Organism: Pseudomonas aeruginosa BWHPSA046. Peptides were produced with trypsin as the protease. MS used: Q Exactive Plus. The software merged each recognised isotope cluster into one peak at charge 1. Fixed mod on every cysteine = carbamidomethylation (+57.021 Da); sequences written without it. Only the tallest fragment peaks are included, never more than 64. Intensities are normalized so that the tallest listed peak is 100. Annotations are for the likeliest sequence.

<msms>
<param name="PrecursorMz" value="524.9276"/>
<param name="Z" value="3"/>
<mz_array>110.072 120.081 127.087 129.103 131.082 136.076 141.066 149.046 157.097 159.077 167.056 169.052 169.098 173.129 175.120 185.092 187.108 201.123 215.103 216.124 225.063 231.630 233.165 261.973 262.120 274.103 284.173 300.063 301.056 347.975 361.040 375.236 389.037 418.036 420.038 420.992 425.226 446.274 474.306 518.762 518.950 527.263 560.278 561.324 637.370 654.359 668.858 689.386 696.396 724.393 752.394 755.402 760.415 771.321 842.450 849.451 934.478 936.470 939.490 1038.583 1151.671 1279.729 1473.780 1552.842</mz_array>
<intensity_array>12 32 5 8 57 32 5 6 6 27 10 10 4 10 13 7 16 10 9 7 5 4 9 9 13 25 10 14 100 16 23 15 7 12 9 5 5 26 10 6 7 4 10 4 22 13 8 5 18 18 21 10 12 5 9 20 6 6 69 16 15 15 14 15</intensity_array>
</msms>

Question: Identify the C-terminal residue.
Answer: Lysine, symbol K.

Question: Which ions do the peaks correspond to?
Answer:
y2	284.173
y6	654.359
y7	755.402
y8	842.450
y9	939.490
y10^2	527.263
b2	159.077
b3	274.103
y1-18	129.103
y10-17^2	518.762
b2-18	141.066
a2	131.082
imm(H)	110.072
imm(F)	120.081

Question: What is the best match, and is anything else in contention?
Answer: SADVFNPSTGEAIHK
Confidence: 99%
Other candidates: none close

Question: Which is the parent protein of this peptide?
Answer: Malonate-semialdehyde dehydrogenase (bauC, Q9I702), residues 19 to 33.

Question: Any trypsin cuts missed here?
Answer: Missed sites: 0.